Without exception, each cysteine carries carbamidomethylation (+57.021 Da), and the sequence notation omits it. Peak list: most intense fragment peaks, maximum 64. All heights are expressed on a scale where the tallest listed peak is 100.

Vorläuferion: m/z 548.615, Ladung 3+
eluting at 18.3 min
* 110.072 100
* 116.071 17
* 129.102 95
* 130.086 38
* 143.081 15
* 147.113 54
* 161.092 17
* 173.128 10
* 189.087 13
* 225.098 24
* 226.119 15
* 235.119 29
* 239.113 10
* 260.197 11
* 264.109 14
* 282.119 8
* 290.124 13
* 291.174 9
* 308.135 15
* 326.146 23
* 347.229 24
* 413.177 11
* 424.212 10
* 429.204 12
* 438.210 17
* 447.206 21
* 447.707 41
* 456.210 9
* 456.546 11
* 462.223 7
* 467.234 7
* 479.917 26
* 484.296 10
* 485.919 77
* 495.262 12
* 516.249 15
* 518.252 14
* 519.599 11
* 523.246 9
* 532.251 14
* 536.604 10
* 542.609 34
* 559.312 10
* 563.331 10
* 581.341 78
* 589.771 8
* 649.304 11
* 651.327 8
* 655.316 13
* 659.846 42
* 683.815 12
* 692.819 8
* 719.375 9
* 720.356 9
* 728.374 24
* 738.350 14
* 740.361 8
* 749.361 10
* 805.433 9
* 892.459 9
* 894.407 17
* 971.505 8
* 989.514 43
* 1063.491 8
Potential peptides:
  STHSNKPSSHPHSLK [99%]
Mods: none; Molecular formula: C69H110N24O23; Calculated mass: 1642.8176 Da; Matched intensity: 74%; Bond coverage: 12 of 14; Protein match: Protein Shroom3 (SHROOM3, Q8TF72)
Fragment annotation: 147.113 (y1 +K); 260.197 (y2 +L); 347.229 (y3 +S); 581.341 (y5 +PH); 291.174 (y5^2); 805.433 (y7 +SH); 892.459 (y8 +S); 989.514 (y9 +P); 495.262 (y9^2); 559.312 (y10^2 +K); 659.846 (y12^2 +SN); 728.374 (y13^2 +H); 485.919 (y13^3); 519.599 (y14^3 +T); 189.087 (b2 +ST); 326.146 (b3 +H); 413.177 (b4 +S); 655.316 (b6 +NK); 1063.491 (b10); 532.251 (b10^2); 649.304 (b12^2 +PH); 692.819 (b13^2 +S); 749.361 (b14^2 +L); 129.102 (y1-H2O); 130.086 (y1-NH3); 563.331 (y5-H2O); 971.505 (y9-H2O); 651.327 (y12-NH3^2); 719.375 (y13-H2O^2); 308.135 (b3-H2O); 523.246 (b10-H2O^2); 683.815 (b13-H2O^2); 740.361 (b14-H2O^2); 161.092 (a2); 542.609 (prec-H2O^3); 225.098 (int HS); 235.119 (int HP); 239.113 (int TH); 467.234 (int HSNK); 110.072 (immonium H)

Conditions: This sample is of Homo sapiens origin. Digestion was done with trypsin. Note that fragmentation was by HCD.